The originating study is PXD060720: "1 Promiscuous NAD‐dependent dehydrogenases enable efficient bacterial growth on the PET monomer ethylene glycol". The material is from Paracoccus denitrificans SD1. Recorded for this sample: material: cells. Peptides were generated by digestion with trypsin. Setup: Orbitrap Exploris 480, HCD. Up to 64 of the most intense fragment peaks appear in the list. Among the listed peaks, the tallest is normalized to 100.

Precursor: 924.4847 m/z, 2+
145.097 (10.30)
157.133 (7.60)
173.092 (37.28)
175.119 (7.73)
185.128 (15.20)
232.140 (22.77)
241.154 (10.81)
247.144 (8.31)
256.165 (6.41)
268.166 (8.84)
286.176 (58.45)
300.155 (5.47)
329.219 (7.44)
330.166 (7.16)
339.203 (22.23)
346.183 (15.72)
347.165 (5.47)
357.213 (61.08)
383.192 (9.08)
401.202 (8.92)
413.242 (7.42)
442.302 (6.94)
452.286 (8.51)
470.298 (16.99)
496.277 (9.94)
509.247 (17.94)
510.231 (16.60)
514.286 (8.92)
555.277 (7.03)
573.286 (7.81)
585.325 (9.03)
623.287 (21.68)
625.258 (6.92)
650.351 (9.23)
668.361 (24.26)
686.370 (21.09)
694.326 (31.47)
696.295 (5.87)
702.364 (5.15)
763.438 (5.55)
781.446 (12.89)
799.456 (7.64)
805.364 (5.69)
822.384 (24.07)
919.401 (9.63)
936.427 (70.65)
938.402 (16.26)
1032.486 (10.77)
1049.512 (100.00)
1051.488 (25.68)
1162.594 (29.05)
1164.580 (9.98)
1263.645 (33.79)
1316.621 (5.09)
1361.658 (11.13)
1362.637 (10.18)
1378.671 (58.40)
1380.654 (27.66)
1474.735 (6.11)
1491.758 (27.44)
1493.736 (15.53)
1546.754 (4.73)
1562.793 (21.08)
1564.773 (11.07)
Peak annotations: {"a2": 145.097, "int AI-CO": 157.133, "b2": 173.092, "y1": 175.119, "int AI": 185.128, "y2": 232.140, "int AIA": 256.165, "b3-H2O": 268.166, "b3": 286.176, "int ALD": 300.155, "a4": 329.219, "int LDT": 330.166, "b4-H2O": 339.203, "y3": 346.183, "b4": 357.213, "int ALDT": 401.202, "int IALD": 413.242, "a5": 442.302, "b5-H2O": 452.286, "b5": 470.298, "y4": 509.247, "y10-NH3++": 573.286, "b6": 585.325, "y5": 623.287, "b7-H2O": 668.361, "b7": 686.370, "y6": 694.326, "b8-H2O": 781.446, "b8": 799.456, "y7-NH3": 805.364, "y7": 822.384, "y8-NH3": 919.401, "y8": 936.427, "y9-NH3": 1032.486, "y9": 1049.512, "y10": 1162.594, "y11": 1263.645, "y12": 1378.671, "y13-NH3": 1474.735, "y13": 1491.758, "y14": 1562.793}
Best match: TAIALDTILNQANYNGR - 99%
Chemical formula: C79H130N24O27 | Bonds covered: 15 of 16 | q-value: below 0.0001 | Stretches of unproven order: T1-A2